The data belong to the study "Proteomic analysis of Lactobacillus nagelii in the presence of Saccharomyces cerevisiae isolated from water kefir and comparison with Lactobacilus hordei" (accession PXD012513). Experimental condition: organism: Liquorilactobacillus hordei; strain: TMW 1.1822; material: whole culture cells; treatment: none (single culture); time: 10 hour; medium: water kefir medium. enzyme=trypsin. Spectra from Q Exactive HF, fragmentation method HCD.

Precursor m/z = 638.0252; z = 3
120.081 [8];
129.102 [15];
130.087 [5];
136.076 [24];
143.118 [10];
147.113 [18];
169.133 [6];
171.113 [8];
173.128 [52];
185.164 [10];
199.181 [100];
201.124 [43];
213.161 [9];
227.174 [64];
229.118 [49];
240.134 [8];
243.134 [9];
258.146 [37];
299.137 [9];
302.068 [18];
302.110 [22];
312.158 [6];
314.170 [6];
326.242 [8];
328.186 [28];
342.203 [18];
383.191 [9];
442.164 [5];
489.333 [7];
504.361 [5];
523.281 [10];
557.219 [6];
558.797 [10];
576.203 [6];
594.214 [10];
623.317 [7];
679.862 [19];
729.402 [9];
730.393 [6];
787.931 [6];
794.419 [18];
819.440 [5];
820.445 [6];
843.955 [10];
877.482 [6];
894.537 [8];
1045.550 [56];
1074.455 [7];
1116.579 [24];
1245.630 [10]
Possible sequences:
1) LIVEVLEAPENSETLKK [confident, 99%]
Chemical formula: C85H146N20O29 | Monoisotopic mass: 1911.0565 Da | Explained intensity: 63% | Bond coverage: 9 of 16 | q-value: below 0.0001 | Species: Liquorilactobacillus hordei | Measured neutral mass: 1911.054 Da | Stretches of unproven order: P9-E13, T14-K16
Ions assigned:
199.18  a2
227.17  b2
1045.55  y9
229.12  internal VE
201.12  internal VE-CO
328.19  internal VEV
1116.58  y10
679.86  y12^2+
342.20  internal IVE
147.11  y1
129.10  y1-H2O
1245.63  y11
523.28  y9^2+
558.80  y10^2+
185.16  internal IV-CO
213.16  internal IV
243.13  internal LE
729.40  y13^2+
326.24  b3
623.32  y11^2+
489.33  y4
314.17  internal LEA
557.22  internal PENSE
130.09  y1-NH3